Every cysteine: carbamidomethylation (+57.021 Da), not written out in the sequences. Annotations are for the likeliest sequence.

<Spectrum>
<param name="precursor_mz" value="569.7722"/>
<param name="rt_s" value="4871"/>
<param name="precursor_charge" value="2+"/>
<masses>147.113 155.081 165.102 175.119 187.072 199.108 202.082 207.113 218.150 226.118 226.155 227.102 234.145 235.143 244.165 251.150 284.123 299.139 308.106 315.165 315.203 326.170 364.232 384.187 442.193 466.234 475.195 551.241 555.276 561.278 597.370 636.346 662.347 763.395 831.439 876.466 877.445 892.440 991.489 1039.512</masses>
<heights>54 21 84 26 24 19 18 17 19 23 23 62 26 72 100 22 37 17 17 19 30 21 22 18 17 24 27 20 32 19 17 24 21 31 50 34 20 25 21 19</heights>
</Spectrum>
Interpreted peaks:
y1 147.11
y2 244.17
y7 831.44
b2 308.11
y2-H2O 226.16
internal SNL 315.17
internal CSNL 475.20
Sequence: FCSNLCLPK
Match probability: 99%
Mods: only the fixed ones
Molecular formula: C49H79N13O14S2
Calculated monoisotopic mass: 1137.5311 Da
Share of listed intensity explained: 24%
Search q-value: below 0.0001
Source protein: Transcription initiation factor IIB (GTF2B, Q00403)
Protein's organism: Homo sapiens
Stretches of unproven order: F1-C2, S3-L7

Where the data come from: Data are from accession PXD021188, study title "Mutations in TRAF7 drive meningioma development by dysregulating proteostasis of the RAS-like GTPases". The sample comes from Homo sapiens. Sample conditions: material: primary meningeal cells; extract: tryptic digest, total proteome. Protease: trypsin. What were the spectra measured on? Q Exactive HF.